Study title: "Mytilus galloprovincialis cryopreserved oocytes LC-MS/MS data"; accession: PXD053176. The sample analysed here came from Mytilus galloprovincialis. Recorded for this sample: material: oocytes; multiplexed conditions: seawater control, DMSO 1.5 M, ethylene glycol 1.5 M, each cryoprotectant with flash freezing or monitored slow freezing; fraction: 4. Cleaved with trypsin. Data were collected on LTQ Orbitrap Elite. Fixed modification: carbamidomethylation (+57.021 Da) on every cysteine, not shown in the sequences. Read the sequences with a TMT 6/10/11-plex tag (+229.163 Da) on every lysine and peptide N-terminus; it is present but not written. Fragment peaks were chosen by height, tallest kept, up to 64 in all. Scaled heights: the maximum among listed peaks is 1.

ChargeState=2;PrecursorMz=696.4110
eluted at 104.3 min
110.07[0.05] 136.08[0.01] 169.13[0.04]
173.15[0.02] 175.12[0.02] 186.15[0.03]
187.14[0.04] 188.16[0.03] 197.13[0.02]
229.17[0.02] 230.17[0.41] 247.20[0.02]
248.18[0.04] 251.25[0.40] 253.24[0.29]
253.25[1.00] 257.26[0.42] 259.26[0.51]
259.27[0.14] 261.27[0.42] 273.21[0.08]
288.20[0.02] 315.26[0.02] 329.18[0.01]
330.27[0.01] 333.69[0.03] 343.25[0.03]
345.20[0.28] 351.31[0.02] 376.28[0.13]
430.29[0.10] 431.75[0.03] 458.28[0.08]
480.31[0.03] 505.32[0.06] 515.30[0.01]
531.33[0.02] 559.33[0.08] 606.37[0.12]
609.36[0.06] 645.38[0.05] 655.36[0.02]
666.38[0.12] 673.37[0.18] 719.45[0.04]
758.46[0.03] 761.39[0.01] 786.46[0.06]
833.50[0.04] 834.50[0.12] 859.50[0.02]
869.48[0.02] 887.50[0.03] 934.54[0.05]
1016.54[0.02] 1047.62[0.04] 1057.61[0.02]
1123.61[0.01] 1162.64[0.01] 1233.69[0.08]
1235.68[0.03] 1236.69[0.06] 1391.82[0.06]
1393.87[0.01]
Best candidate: DLTNLTEK
Estimated confidence: 99%
Modified residues: only the fixed ones
Calculated mass: 1390.8073 Da
Matched intensity: 31%
Bond coverage: 7 of 7
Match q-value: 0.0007
Source protein: Spectrin beta (MGAL_10B018928, A0A8B6F9T9)
Protein positions: 1405-1412
Taxon: Mytilus galloprovincialis
Measured neutral mass: 1390.807 Da
Fragment assignments: 230.17 = tag ion, 329.18 = internal-LTN, 345.20 = b1, 376.28 = y1, 430.29 = a2, 458.28 = b2, 505.32 = y2, 531.33 = a3, 559.33 = b3, 606.37 = y3, 645.38 = a4, 655.36 = b4-H2O, 673.37 = b4, 719.45 = y4, 758.46 = a5, 786.46 = b5, 833.50 = y5, 859.50 = a6, 887.50 = b6, 934.54 = y6, 1016.54 = b7, 1047.62 = y7, 1391.82 = precursor